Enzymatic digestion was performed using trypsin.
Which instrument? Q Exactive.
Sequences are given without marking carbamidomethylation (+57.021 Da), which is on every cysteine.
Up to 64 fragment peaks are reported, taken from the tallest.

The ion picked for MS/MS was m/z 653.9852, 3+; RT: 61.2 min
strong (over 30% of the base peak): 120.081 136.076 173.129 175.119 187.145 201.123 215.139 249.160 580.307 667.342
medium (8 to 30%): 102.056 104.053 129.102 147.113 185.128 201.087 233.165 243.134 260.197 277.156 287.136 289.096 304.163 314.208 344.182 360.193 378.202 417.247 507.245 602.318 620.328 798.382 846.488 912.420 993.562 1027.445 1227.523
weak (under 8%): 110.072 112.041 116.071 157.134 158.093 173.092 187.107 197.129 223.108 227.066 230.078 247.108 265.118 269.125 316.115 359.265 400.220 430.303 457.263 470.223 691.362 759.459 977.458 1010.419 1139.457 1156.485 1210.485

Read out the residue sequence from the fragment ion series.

The 3+ precursor at m/z 653.9852 corresponds to a neutral mass of 1958.934 Da.

y series, C-terminal residue first, counted from water plus a proton (19.018):
y1 175.119: +156.101 = R
y2 304.163: +129.044 = E
y3 417.247: +113.084 = L/I
y4 580.307: +163.060 = Y
y5 667.342: +87.035 = S
y6 798.382: +131.040 = M
y7 912.420: +114.038 = N
y8 1027.445: +115.025 = D
y9 1156.485: +129.040 = E
y10 1227.523: +71.038 = A
What is left from the last y ion to MH+: 732.42 = a stretch that the mass alone does not identify

Starting from a proton (1.007), the b series reads from the N-terminus:
b2 277.156: +276.149 = possibly L/I + Y (order not shown)
b3 378.202: +101.046 = T
b5 620.328: +242.126 = possibly E + L/I, or K + N (order not shown)

Between the cleavages of b 620.328 and y 1227.523, by the precursor mass: 113.10 = L/I

The steps fix [276.149]T[242.126]LAEDNMSYLER, where a mass stands for residues that they leave open. L = Leu or Ile.

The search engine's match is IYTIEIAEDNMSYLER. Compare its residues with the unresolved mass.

276.149 Da is IY, whose residues add up to 276.147.
242.126 Da is IE, whose residues add up to 242.127.
The whole peptide comes to 1958.930 Da, against 1958.934 measured.

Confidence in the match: almost certain
Assigned peaks: y1 (175.119); y2 (304.163); y3 (417.247); y4 (580.307); y5 (667.342); y6 (798.382); y7 (912.420); y8 (1027.445); y9 (1156.485); y10 (1227.523); b2 (277.156); b3 (378.202); b5 (620.328); y1-NH3 (158.093); y2-NH3 (287.136); y3-NH3 (400.220); y8-NH3 (1010.419); y9-NH3 (1139.457); y10-NH3 (1210.485); b3-H2O (360.193); b5-H2O (602.318); a2 (249.160); internal IA-CO (157.134); internal AE-CO (173.092); internal IA (185.128); internal TI-CO (187.145); internal TI-H2O (197.129); internal AE (201.087); internal TI (215.139); internal DN (230.078); internal IE (243.134); internal YT-H2O (247.108); internal YT (265.118); internal AED (316.115); internal TIE (344.182); internal TIEI (457.263); internal YTIE (507.245); E immonium (102.056); M immonium (104.053); Y immonium (136.076)
Apparently also in the isolation window: SLLFSTDIAVIK, 2+, precursor 653.89. Ions: y1 (147.113); b2 (201.123); y2 (260.197); b3 (314.208); y3 (359.265); y4 (430.303); y7 (759.459); y8 (846.488); y9 (993.562)